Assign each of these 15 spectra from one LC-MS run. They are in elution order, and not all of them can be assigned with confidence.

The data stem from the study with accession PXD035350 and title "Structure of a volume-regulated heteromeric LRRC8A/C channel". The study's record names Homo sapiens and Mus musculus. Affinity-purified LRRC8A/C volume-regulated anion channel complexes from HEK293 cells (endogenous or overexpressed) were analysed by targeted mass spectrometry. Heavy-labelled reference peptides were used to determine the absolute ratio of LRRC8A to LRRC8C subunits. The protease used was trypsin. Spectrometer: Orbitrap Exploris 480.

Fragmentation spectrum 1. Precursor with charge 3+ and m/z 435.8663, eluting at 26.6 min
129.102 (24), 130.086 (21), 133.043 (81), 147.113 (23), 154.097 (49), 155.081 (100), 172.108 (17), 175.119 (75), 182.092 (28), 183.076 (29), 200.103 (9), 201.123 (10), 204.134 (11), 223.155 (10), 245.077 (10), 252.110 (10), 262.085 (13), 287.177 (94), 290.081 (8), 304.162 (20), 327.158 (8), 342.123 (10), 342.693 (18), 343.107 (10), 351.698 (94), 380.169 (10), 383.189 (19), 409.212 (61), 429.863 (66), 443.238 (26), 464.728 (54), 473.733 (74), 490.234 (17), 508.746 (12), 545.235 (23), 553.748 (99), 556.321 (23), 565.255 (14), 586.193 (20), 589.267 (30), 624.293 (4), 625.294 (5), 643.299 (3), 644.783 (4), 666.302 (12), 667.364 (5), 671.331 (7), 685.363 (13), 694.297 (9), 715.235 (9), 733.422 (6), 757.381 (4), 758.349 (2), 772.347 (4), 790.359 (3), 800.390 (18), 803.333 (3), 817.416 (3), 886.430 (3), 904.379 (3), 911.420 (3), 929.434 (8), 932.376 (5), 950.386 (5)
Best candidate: QAC[Carbamidomethyl]EDELRER (99%)
Monoisotopic mass: 1304.5779 Da | Share of listed intensity explained: 71% | Bonds covered: 8 of 9 | Stretches of unproven order: L7-R8
Identified fragments: {"175.119": "y1 +R", "304.162": "y2 +E", "287.177": "y4^2 +LR", "351.698": "y5^2 +E", "817.416": "y6 +D", "409.212": "y6^2", "473.733": "y7^2 +E", "553.748": "y8^2 +C[Carbamidomethyl]", "589.267": "y9^2 +A", "200.103": "b2 +QA", "443.238": "y3-NH3", "556.321": "y4-NH3", "685.363": "y5-NH3", "342.693": "y5-H2O^2", "800.390": "y6-NH3", "929.434": "y7-NH3", "464.728": "y7-H2O^2", "545.235": "y8-NH3^2", "182.092": "b2-H2O", "183.076": "b2-NH3", "342.123": "b3-H2O", "343.107": "b3-NH3", "586.193": "b5-H2O", "715.235": "b6-H2O", "172.108": "a2", "429.863": "precursor-H2O^3", "245.077": "ED internal", "262.085": "C[Carbamidomethyl]E-CO internal", "290.081": "C[Carbamidomethyl]E internal", "133.043": "immonium C(cam)"}

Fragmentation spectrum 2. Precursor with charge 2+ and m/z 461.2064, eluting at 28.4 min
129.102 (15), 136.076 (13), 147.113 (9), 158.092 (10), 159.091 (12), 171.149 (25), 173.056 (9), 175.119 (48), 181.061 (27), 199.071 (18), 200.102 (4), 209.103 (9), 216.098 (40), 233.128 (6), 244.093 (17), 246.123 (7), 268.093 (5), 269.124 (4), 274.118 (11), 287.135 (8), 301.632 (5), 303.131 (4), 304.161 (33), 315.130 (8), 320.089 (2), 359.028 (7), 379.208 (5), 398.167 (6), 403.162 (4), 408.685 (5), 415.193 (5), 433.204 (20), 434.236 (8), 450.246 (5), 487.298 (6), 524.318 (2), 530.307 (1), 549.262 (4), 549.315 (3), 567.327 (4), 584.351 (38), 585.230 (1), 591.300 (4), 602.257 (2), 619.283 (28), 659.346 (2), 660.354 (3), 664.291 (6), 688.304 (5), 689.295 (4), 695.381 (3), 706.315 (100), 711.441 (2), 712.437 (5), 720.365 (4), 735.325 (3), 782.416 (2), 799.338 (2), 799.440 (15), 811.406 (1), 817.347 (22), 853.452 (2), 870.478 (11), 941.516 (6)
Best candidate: SQSWEER (99%)
Monoisotopic mass: 920.3988 Da | Share of listed intensity explained: 55% | Bonds covered: 5 of 6 | Stretches of unproven order: S1-Q2
Identified fragments: {"175.119": "y1 +R", "304.161": "y2 +E", "433.204": "y3 +E", "619.283": "y4 +W", "706.315": "y5 +S", "216.098": "b2 +SQ", "303.131": "b3 +S", "158.092": "y1-NH3", "287.135": "y2-NH3", "415.193": "y3-H2O", "602.257": "y4-NH3", "301.632": "y4-NH3^2", "688.304": "y5-H2O", "689.295": "y5-NH3", "817.347": "y6-NH3", "408.685": "y6-H2O^2", "199.071": "b2-NH3", "246.123": "SW-CO internal", "274.118": "SW internal", "403.162": "SWE internal", "159.091": "immonium W"}
Likely interfering peptide: LQHAVPADDGTTR, charge 3, m/z 460.90; its peaks: b3 379.208, y4 434.236, b4 450.246, y5 549.262, b5 549.315, y6 664.291, y7 735.325

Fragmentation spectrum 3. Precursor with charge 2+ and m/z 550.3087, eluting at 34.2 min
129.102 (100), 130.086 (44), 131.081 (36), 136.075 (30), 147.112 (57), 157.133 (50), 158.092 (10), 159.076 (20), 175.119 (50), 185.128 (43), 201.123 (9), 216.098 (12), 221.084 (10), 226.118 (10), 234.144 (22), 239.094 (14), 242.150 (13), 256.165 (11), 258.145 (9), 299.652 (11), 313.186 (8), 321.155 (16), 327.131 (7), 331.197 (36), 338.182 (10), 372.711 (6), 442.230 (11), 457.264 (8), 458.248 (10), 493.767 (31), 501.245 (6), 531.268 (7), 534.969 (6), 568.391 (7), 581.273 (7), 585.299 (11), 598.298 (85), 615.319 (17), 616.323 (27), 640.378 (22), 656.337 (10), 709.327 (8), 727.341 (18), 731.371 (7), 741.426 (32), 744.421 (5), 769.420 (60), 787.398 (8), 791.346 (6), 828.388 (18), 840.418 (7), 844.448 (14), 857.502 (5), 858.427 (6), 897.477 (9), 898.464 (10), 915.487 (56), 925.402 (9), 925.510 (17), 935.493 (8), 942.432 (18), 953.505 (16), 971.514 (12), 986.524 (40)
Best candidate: LAALRDEPSK (99%)
Monoisotopic mass: 1098.6033 Da | Share of listed intensity explained: 55% | Bonds covered: 8 of 9 | Stretches of unproven order: R5-D6
Identified fragments: {"147.112": "y1 +K", "234.144": "y2 +S", "331.197": "y3 +P", "731.371": "y6 +RDE", "844.448": "y7 +L", "915.487": "y8 +A", "458.248": "y8^2", "986.524": "y9 +A", "493.767": "y9^2", "185.128": "b2 +LA", "256.165": "b3 +A", "640.378": "b6 +LRD", "769.420": "b7 +E", "953.505": "b9 +PS", "129.102": "y1-H2O", "130.086": "y1-NH3", "313.186": "y3-H2O", "442.230": "y4-H2O", "897.477": "y8-H2O", "898.464": "y8-NH3", "935.493": "b9-H2O", "157.133": "a2", "741.426": "a7", "925.510": "a9"}

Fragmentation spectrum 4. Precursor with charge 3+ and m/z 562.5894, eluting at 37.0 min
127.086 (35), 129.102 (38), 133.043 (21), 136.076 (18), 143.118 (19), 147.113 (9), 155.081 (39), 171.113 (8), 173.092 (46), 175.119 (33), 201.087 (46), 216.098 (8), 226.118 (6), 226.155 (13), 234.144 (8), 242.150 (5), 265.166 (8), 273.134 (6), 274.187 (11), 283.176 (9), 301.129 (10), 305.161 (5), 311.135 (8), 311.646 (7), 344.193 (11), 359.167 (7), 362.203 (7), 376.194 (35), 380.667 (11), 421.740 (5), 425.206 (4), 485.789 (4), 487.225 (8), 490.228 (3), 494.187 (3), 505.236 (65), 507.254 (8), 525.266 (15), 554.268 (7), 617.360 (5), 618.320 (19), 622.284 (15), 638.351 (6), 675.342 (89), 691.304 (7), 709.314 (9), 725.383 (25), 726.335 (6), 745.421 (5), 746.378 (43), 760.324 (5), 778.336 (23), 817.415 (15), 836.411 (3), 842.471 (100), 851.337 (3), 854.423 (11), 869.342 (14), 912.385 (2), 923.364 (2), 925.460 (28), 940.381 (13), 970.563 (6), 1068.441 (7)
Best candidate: KSQYDSC[Carbamidomethyl]AAGLESNR (99%)
Monoisotopic mass: 1684.7475 Da | Share of listed intensity explained: 46% | Bonds covered: 11 of 14 | Stretches of unproven order: K1-Q3, S13-N14
Identified fragments: {"175.119": "y1 +R", "376.194": "y3 +SN", "505.236": "y4 +E", "618.320": "y5 +L", "675.342": "y6 +G", "746.378": "y7 +A", "817.415": "y8 +A", "344.193": "b3 +KSQ", "507.254": "b4 +Y", "622.284": "b5 +D", "311.646": "b5^2", "709.314": "b6 +S", "869.342": "b7 +C[Carbamidomethyl]", "940.381": "b8 +A", "1068.441": "b10 +AG", "359.167": "y3-NH3", "487.225": "y4-H2O", "490.228": "b4-NH3", "691.304": "b6-H2O", "851.337": "b7-H2O", "923.364": "b8-NH3", "912.385": "a8", "143.118": "GL-CO internal", "171.113": "GL internal", "216.098": "SQ internal", "242.150": "AGL internal", "494.187": "SQYD internal", "133.043": "immonium C(cam)", "136.076": "immonium Y"}
Likely interfering peptide: AEAESLYQSK, charge 2, m/z 563.27; its peaks: y1 147.113, b2 201.087, y2 234.144, y3 362.203, y4 525.266, y5 638.351, y6 725.383, y7 854.423, y8 925.460

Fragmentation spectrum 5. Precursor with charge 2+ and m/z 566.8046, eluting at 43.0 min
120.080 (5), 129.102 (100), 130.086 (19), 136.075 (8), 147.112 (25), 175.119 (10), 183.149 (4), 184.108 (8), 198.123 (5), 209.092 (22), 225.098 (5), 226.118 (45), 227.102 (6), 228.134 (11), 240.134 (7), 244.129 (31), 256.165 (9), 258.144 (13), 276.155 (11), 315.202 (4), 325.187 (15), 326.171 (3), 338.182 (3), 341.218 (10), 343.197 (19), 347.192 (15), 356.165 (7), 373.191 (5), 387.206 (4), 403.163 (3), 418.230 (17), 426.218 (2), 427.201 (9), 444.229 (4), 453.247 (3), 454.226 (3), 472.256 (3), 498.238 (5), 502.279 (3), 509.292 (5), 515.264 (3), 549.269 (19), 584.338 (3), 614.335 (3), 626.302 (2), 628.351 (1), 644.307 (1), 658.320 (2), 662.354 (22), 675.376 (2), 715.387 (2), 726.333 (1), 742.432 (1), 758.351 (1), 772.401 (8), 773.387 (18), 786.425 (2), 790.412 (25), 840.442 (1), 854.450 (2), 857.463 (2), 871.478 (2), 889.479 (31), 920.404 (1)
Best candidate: DKVQLMAAEK (99%)
Monoisotopic mass: 1131.5958 Da | Share of listed intensity explained: 79% | Bonds covered: 9 of 9 | Stretches of unproven order: none
Identified fragments: {"147.112": "y1 +K", "276.155": "y2 +E", "347.192": "y3 +A", "418.230": "y4 +A", "549.269": "y5 +M", "662.354": "y6 +L", "790.412": "y7 +Q", "889.479": "y8 +V", "509.292": "y9^2 +K", "244.129": "b2 +DK", "343.197": "b3 +V", "584.338": "b5 +QL", "715.387": "b6 +M", "129.102": "y1-H2O", "130.086": "y1-NH3", "258.144": "y2-H2O", "772.401": "y7-H2O", "773.387": "y7-NH3", "871.478": "y8-H2O", "226.118": "b2-H2O", "227.102": "b2-NH3", "325.187": "b3-H2O", "326.171": "b3-NH3", "453.247": "b4-H2O", "454.226": "b4-NH3", "315.202": "a3", "228.134": "VQ internal", "341.218": "VQL internal", "373.191": "QLM internal", "387.206": "LMAA internal", "403.163": "MAAE internal", "444.229": "QLMA internal", "472.256": "VQLM internal"}

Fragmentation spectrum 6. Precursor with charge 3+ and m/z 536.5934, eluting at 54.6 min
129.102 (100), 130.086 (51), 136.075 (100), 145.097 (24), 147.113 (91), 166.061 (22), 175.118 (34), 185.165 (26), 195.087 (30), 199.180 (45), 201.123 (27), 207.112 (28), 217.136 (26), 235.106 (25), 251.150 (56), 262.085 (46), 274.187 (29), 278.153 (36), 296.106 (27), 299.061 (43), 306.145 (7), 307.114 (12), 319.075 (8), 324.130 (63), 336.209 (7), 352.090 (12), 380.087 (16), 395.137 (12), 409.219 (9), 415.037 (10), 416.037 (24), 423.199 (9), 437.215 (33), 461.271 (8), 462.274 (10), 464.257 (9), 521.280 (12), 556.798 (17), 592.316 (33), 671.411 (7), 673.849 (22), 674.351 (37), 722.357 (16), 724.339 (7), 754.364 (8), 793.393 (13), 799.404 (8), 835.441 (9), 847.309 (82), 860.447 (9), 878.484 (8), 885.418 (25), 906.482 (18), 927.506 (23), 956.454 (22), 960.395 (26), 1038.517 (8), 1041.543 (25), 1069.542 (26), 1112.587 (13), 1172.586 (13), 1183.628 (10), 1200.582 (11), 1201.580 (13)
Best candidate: TC[Carbamidomethyl]YAANPRPDALMK (99%)
Monoisotopic mass: 1606.7596 Da | Share of listed intensity explained: 40% | Bonds covered: 9 of 13 | Stretches of unproven order: T1-C2, P7-R8, P9-D10, A11-L12
Identified fragments: {"147.113": "y1 +K", "278.153": "y2 +M", "462.274": "y4 +AL", "674.351": "y6 +PD", "927.506": "y8 +PR", "464.257": "y8^2", "1041.543": "y9 +N", "521.280": "y9^2", "1112.587": "y10 +A", "556.798": "y10^2", "1183.628": "y11 +A", "592.316": "y11^2", "673.849": "y12^2 +Y", "262.085": "b2 +TC[Carbamidomethyl]", "129.102": "y1-H2O", "130.086": "y1-NH3", "306.145": "YAA internal", "395.137": "C[Carbamidomethyl]YA internal", "136.075": "immonium Y"}

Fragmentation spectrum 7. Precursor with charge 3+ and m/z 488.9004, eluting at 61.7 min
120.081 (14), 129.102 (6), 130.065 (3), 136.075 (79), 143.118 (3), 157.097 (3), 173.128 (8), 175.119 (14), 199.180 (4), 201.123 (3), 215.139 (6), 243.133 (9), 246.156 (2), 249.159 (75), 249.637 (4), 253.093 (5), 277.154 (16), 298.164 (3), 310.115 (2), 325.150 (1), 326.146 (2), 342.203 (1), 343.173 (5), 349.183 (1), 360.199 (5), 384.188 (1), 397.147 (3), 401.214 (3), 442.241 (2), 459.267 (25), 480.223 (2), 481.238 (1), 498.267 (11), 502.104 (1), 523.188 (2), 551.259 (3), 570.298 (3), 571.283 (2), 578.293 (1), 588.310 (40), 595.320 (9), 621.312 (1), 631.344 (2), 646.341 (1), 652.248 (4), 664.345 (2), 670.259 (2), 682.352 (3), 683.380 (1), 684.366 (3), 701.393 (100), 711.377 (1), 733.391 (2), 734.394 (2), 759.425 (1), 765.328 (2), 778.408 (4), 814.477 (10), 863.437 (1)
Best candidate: DHGSWSLSPPPER (90%)
Monoisotopic mass: 1463.6793 Da | Share of listed intensity explained: 14% | Bonds covered: 9 of 12 | Stretches of unproven order: D1-H2, W5-S6, P11-E12
Identified fragments: {"175.119": "y1 +R", "401.214": "y3 +PE", "498.267": "y4 +P", "249.637": "y4^2", "595.320": "y5 +P", "298.164": "y5^2", "682.352": "y6 +S", "578.293": "y10^2", "253.093": "b2 +DH", "310.115": "b3 +G", "397.147": "b4 +S", "670.259": "b6 +WS", "384.188": "y3-NH3", "481.238": "y4-NH3", "664.345": "y6-H2O", "778.408": "y7-NH3", "652.248": "b6-H2O", "765.328": "b7-H2O"}

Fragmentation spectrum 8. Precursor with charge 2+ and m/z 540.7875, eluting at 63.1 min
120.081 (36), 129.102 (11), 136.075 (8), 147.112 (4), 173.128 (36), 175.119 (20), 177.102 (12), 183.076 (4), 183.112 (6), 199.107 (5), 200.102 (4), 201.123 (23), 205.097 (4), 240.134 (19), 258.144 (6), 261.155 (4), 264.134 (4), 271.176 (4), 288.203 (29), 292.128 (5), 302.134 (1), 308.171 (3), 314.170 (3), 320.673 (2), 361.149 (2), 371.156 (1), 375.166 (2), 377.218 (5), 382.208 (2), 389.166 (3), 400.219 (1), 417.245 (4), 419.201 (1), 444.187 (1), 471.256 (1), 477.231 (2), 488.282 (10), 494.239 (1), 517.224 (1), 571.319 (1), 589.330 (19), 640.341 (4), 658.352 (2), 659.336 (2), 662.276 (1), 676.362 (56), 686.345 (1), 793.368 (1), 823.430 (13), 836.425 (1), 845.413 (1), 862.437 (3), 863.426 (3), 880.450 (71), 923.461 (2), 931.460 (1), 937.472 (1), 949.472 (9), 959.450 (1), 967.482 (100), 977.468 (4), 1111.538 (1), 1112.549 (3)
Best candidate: ISGFSTAEIR (99%)
Monoisotopic mass: 1079.5611 Da | Share of listed intensity explained: 85% | Bonds covered: 9 of 9 | Stretches of unproven order: none
Identified fragments: {"175.119": "y1 +R", "288.203": "y2 +I", "417.245": "y3 +E", "488.282": "y4 +A", "589.330": "y5 +T", "676.362": "y6 +S", "823.430": "y7 +F", "880.450": "y8 +G", "967.482": "y9 +S", "201.123": "b2 +IS", "258.144": "b3 +G", "793.368": "b8", "271.176": "y2-NH3", "400.219": "y3-NH3", "471.256": "y4-NH3", "571.319": "y5-H2O", "658.352": "y6-H2O", "659.336": "y6-NH3", "862.437": "y8-H2O", "863.426": "y8-NH3", "949.472": "y9-H2O", "183.112": "b2-H2O", "240.134": "b3-H2O", "173.128": "a2", "177.102": "GF-CO internal", "205.097": "GF internal", "292.128": "SGF internal", "302.134": "TAE internal", "314.170": "AEI internal", "389.166": "STAE internal", "120.081": "immonium F"}

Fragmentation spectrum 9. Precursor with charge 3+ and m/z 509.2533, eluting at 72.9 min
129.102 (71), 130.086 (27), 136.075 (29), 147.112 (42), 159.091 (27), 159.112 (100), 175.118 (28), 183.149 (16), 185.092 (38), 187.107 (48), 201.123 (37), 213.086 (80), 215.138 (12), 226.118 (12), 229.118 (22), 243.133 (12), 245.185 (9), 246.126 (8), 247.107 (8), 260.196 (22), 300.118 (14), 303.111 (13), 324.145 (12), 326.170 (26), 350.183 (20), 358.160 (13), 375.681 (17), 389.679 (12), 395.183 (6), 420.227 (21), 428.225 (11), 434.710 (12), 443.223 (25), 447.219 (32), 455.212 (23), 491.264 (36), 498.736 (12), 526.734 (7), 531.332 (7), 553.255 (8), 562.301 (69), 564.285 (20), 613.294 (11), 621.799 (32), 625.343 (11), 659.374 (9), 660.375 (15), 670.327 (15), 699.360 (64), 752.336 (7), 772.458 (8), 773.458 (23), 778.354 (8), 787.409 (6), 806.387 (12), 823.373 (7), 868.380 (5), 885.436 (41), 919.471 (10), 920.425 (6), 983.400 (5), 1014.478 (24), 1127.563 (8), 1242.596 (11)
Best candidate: VSPDLEWHAAC[Carbamidomethyl]LK (99%)
Monoisotopic mass: 1524.7395 Da | Share of listed intensity explained: 78% | Bonds covered: 11 of 12 | Stretches of unproven order: V1-S2
Identified fragments: {"147.112": "y1 +K", "260.196": "y2 +L", "420.227": "y3 +C[Carbamidomethyl]", "491.264": "y4 +A", "562.301": "y5 +A", "699.360": "y6 +H", "350.183": "y6^2", "885.436": "y7 +W", "443.223": "y7^2", "1014.478": "y8 +E", "1127.563": "y9 +L", "564.285": "y9^2", "1242.596": "y10 +D", "621.799": "y10^2", "670.327": "y11^2 +P", "447.219": "y11^3", "187.107": "b2 +VS", "129.102": "y1-H2O", "130.086": "y1-NH3", "434.710": "y7-NH3^2", "498.736": "y8-H2O^2", "159.112": "a2", "185.092": "SP internal", "201.123": "DL-CO internal", "213.086": "PD internal", "215.138": "LE-CO internal", "229.118": "DL internal", "243.133": "LE internal", "300.118": "SPD internal", "303.111": "AAC[Carbamidomethyl] internal", "324.145": "WH internal", "326.170": "PDL internal", "358.160": "DLE internal", "395.183": "WHA internal", "455.212": "PDLE internal", "778.354": "PDLEWH internal", "159.091": "immonium W"}

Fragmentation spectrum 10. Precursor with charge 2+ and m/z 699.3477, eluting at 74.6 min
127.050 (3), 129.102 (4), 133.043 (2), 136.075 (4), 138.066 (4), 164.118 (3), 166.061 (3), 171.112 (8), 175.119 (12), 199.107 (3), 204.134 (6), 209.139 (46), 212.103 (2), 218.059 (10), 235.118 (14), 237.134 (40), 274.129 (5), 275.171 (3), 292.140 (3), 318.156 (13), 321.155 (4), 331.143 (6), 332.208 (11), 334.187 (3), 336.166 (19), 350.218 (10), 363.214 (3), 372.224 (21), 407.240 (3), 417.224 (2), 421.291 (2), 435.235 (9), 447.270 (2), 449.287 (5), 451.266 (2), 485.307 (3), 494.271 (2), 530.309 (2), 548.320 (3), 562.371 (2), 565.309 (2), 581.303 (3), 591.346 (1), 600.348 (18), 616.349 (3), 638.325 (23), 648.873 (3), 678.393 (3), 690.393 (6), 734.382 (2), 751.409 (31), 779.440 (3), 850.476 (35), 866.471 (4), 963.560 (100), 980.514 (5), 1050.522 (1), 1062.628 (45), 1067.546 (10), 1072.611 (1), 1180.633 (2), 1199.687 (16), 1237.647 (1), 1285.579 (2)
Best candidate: C[Carbamidomethyl]GLSNSTLNYLR (90%)
Monoisotopic mass: 1396.6769 Da | Share of listed intensity explained: 11% | Bonds covered: 10 of 11 | Stretches of unproven order: Y10-L11
Identified fragments: {"175.119": "y1 +R", "451.266": "y3 +YL", "565.309": "y4 +N", "678.393": "y5 +L", "779.440": "y6 +T", "866.471": "y7 +S", "980.514": "y8 +N", "1067.546": "y9 +S", "1180.633": "y10 +L", "1237.647": "y11 +G", "218.059": "b2 +C[Carbamidomethyl]G", "331.143": "b3 +L", "1050.522": "y9-NH3", "133.043": "a1", "136.075": "immonium Y"}

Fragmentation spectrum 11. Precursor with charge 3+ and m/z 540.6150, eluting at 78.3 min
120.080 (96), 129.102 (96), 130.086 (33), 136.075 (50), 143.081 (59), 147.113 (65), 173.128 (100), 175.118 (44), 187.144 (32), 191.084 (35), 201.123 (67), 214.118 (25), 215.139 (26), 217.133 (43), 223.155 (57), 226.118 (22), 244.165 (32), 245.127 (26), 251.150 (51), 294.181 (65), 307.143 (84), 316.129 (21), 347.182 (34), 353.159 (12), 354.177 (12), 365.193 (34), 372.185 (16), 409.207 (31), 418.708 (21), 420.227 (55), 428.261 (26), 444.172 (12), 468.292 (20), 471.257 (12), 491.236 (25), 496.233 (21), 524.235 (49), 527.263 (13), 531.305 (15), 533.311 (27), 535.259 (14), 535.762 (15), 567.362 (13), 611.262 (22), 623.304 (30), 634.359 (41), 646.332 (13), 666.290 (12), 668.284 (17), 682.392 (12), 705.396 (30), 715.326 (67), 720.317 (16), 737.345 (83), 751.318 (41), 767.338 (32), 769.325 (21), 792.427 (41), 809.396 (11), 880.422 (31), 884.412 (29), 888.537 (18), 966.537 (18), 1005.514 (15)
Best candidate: NKEVEDLSATLLC[Carbamidomethyl]K (99%)
Monoisotopic mass: 1618.8236 Da | Share of listed intensity explained: 29% | Bonds covered: 10 of 13 | Stretches of unproven order: N1-E3, E5-D6
Identified fragments: {"147.113": "y1 +K", "307.143": "y2 +C[Carbamidomethyl]", "420.227": "y3 +L", "533.311": "y4 +L", "634.359": "y5 +T", "705.396": "y6 +A", "792.427": "y7 +S", "372.185": "b3 +NKE", "471.257": "b4 +V", "715.326": "b6 +ED", "129.102": "y1-H2O", "130.086": "y1-NH3", "226.118": "b2-NH3", "354.177": "b3-H2O", "535.259": "b10-H2O^2", "535.762": "b10-H2O^2 13C"}

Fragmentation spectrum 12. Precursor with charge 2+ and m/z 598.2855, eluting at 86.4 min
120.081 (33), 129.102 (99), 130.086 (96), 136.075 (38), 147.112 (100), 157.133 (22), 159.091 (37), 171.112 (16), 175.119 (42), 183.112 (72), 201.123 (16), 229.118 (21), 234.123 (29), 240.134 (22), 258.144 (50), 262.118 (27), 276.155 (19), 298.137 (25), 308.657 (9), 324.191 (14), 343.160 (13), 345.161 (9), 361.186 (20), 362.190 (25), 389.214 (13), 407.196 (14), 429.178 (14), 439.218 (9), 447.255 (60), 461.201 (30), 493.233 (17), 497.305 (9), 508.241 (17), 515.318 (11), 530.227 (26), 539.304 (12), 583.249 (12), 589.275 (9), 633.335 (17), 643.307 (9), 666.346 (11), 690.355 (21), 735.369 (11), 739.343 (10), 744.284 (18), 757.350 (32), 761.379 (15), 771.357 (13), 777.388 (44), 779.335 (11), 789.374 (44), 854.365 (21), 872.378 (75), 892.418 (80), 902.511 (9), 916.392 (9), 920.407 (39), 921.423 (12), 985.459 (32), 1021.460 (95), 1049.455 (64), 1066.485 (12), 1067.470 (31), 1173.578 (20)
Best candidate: KESM[Oxidation]PSLMEK (95%)
Monoisotopic mass: 1194.5624 Da | Share of listed intensity explained: 45% | Bonds covered: 5 of 9 | Stretches of unproven order: S3-L7
Identified fragments: {"147.112": "y1 +K", "276.155": "y2 +E", "407.196": "y3 +M", "1067.470": "y9", "258.144": "b2 +KE", "789.374": "b7", "920.407": "b8 +M", "1049.455": "b9 +E", "129.102": "y1-H2O", "130.086": "y1-NH3", "461.201": "y8-NH3^2", "240.134": "b2-H2O", "771.357": "b7-H2O", "985.459": "b9-CH4SO", "761.379": "a7", "892.418": "a8", "1021.460": "a9"}

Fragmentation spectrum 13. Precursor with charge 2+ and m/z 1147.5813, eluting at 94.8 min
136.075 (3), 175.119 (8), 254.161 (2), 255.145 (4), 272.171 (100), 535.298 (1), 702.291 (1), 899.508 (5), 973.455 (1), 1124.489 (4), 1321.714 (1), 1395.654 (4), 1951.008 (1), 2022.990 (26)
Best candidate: ALYPGALGRPPPMPPMNFDPR (60%)
Identified fragments: {"175.119": "y1 +R", "272.171": "y2 +P", "973.455": "y8", "1395.654": "y12", "899.508": "b9", "1321.714": "b13", "2022.990": "b19", "254.161": "y2-H2O", "255.145": "y2-NH3", "702.291": "PPMNFD internal", "136.075": "immonium Y"}

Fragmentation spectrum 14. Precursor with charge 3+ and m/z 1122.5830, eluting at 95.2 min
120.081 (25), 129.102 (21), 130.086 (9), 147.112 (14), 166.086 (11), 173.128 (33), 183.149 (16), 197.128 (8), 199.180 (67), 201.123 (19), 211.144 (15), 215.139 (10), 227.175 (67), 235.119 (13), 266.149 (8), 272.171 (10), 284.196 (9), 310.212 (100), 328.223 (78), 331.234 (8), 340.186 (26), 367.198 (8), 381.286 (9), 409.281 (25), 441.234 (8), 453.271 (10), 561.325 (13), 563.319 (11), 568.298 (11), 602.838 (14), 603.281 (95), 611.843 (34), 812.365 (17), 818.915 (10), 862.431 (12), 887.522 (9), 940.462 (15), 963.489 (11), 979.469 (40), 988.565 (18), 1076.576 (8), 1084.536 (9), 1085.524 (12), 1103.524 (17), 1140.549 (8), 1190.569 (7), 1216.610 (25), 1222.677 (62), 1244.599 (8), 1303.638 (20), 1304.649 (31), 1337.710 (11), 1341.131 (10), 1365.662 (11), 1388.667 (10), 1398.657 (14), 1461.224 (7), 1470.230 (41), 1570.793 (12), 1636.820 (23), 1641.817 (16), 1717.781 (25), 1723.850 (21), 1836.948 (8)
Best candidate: LITVPLEIDEDKYISPSDDPHTNLVTEAIK (90%)
Monoisotopic mass: 3364.7290 Da | Share of listed intensity explained: 62% | Bonds covered: 14 of 29 | Stretches of unproven order: P5-Y13, P16-D18, N23-V25, T26-E27, A28-I29
Identified fragments: {"147.112": "y1 +K", "331.234": "y3 +AI", "561.325": "y5 +TE", "887.522": "y8 +NLV", "988.565": "y9 +T", "563.319": "y10^2 +H", "1222.677": "y11 +P", "611.843": "y11^2", "1337.710": "y12 +D", "1636.820": "y15 +PSD", "818.915": "y15^2", "1723.850": "y16 +S", "862.431": "y16^2", "1836.948": "y17 +I", "1470.230": "y26^2", "227.175": "b2 +LI", "328.223": "b3 +T", "129.102": "y1-H2O", "130.086": "y1-NH3", "602.838": "y11-H2O^2", "1461.224": "y26-H2O^2", "310.212": "b3-H2O", "409.281": "b4-H2O", "199.180": "a2", "173.128": "TV-CO internal", "183.149": "PL-CO internal", "197.128": "VP internal", "201.123": "TV internal", "211.144": "PL internal", "215.139": "IT internal", "235.119": "PH internal", "340.186": "PLE internal", "453.271": "PLEI internal", "568.298": "PLEID internal"}

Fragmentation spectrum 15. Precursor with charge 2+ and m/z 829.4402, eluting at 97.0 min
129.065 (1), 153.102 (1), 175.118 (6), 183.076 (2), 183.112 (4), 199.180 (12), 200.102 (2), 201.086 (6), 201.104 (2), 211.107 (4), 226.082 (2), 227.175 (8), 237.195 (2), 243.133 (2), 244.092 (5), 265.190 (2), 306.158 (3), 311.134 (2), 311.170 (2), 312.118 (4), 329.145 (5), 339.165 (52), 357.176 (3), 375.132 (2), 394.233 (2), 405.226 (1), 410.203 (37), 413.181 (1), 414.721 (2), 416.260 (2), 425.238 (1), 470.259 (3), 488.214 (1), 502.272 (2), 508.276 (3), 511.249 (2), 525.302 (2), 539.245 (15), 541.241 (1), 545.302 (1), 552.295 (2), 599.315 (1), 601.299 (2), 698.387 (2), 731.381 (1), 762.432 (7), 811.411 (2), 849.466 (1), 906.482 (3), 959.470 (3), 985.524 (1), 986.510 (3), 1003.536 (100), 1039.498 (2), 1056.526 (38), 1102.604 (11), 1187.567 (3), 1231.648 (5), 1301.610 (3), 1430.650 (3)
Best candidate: QVQAEVPGSPIFVMR (99%)
Monoisotopic mass: 1656.8658 Da | Share of listed intensity explained: 67% | Bonds covered: 10 of 14 | Stretches of unproven order: Q1-A4, P10-I11
Identified fragments: {"175.118": "y1 +R", "306.158": "y2 +M", "405.226": "y3 +V", "552.295": "y4 +F", "762.432": "y6 +PI", "849.466": "y7 +S", "425.238": "y7^2", "906.482": "y8 +G", "1003.536": "y9 +P", "502.272": "y9^2", "1102.604": "y10 +V", "1231.648": "y11 +E", "985.524": "y9-H2O", "986.510": "y9-NH3", "211.107": "b2-NH3", "339.165": "b3-NH3", "410.203": "b4-NH3", "539.245": "b5-NH3", "183.076": "AE-H2O internal", "200.102": "QA internal", "201.086": "AE internal", "311.134": "QAE-H2O internal", "329.145": "QAE internal", "599.315": "PGSPIF internal"}
Likely interfering peptide: LLENMPMPWEQIR, charge 2, m/z 828.91; its peaks: b2 227.175, y3 416.260, b4 470.259, y4 545.302, b5 601.299, y5 731.381, y7 959.470, y8 1056.526, y9 1187.567, y10 1301.610, y11 1430.650